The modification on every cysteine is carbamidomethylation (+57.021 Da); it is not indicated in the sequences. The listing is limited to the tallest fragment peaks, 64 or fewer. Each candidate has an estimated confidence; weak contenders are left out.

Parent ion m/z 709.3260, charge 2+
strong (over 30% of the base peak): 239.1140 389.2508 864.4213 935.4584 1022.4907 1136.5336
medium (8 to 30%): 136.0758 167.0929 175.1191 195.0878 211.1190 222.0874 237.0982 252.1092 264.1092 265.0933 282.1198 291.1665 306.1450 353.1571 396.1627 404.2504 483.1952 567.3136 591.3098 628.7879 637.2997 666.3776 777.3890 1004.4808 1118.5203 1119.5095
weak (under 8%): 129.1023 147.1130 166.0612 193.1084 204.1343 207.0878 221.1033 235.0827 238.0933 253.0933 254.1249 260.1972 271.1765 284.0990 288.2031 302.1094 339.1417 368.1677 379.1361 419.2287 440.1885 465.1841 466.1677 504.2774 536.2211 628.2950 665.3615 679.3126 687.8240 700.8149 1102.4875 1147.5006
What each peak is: 1136.5336 is y10, 1022.4907 is y9, 864.4213 is y7, 389.2508 is y3, 935.4584 is y8, 282.1198 is b2, 175.1191 is y1, 264.1092 is b2-H2O, 1119.5095 is y10-NH3, 637.2997 is y11++, 252.1092 is int(HN), 777.3890 is y6, 591.3098 is y5, 396.1627 is b3, 628.7879 is y11-NH3++, 1004.4808 is y9-H2O, 483.1952 is b4, 1118.5203 is y10-H2O, 379.1361 is b3-NH3, 628.2950 is y11-H2O++, 368.1677 is a3, 700.8149 is precursor-NH3++, 288.2031 is y2, 504.2774 is y4, 339.1417 is int(HNS), 466.1677 is b4-NH3, 254.1249 is a2, 536.2211 is b5-H2O, 465.1841 is b4-H2O, 271.1765 is y2-NH3
Best candidate: [+43.0058]-THNSASWSDTLR (confident)
Elemental formula: C58H88N20O22 | Monoisotopic mass: 1416.6382 Da | Precursor error: -0.5 ppm | Organism: Homo sapiens | Precursor neutral mass: 1416.637 Da

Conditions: The sample was prepared from Homo sapiens. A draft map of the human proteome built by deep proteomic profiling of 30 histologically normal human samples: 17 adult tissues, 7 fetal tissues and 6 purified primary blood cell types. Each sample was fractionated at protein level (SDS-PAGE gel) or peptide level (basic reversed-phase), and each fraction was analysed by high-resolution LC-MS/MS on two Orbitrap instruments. The sample: clinical group: histologically normal; time: adult; material: CD4+ T cells; extract: basic reversed-phase peptide fractionation; method: basic reversed-phase fractionation, LTQ Orbitrap Elite; fraction: 16. Proteolysis was carried out with trypsin. MS2 fragmentation method: HCD.